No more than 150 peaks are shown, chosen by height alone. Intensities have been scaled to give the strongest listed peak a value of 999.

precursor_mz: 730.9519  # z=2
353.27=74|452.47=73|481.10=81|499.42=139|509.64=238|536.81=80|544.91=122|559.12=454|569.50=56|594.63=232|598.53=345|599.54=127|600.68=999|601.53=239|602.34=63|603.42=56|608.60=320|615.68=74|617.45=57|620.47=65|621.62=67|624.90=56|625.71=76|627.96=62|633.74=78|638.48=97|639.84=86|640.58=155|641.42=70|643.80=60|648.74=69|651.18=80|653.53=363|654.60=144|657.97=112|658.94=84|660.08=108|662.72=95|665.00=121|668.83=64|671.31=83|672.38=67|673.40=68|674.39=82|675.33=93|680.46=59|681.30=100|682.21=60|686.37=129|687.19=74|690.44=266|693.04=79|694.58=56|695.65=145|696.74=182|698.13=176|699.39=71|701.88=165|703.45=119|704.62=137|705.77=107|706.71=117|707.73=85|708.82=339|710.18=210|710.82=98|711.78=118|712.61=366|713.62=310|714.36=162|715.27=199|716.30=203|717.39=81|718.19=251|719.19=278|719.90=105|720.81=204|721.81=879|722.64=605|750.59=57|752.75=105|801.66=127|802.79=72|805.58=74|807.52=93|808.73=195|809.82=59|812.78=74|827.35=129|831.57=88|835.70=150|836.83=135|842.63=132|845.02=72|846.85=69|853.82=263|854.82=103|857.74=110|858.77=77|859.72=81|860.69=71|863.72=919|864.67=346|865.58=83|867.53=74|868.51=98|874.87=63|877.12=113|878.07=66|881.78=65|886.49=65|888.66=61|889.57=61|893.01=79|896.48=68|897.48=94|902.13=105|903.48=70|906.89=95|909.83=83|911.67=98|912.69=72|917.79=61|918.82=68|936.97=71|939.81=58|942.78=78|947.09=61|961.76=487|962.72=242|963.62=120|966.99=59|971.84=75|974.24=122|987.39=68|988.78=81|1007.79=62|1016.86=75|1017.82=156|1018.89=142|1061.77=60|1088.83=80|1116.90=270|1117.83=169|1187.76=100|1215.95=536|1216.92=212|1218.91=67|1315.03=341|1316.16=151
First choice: RPGSVGVPLPGVVVK (0.98)
Formula: C67H117N19O17
Monoisotopic mass: 1459.8875 Da
Explained intensity: 29%
Bonds covered: 7 of 14
Source protein: Uncharacterized protein (SELMODRAFT_131422, D8T3X9)
Residues: 292-306
Protein's organism: Selaginella moellendorffii
Measured neutral mass: 1459.889 Da
Peak labels:
* 598.53 = y6
* 711.78 = y7
* 808.73 = y8
* 653.53 = b7
* 750.59 = b8
* 863.72 = b9
* 1017.82 = b11
* 1116.90 = b12
* 559.12 = b12^2+
* 1215.95 = b13
* 608.60 = b13^2+
* 1315.03 = b14
* 942.78 = b10-18
* 1088.83 = a12
* 721.81 = parent-18^2+
* 599.54 = y6 isotope
* 654.60 = b7 isotope
* 809.82 = y8 isotope
* 864.67 = b9 isotope
* 1117.83 = b12 isotope
* 1216.92 = b13 isotope
* 1316.16 = b14 isotope

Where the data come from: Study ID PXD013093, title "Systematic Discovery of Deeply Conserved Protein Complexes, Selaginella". Species of origin: Selaginella moellendorffii. The sample: run type: fraction series; material: green tissue; extract: native protein extract, size exclusion chromatography; fraction: SEC fraction 26. Digestion enzyme: trypsin. Analysis was carried out on Orbitrap Fusion Lumos. Expect fragment mass errors of up to 0.5 m/z.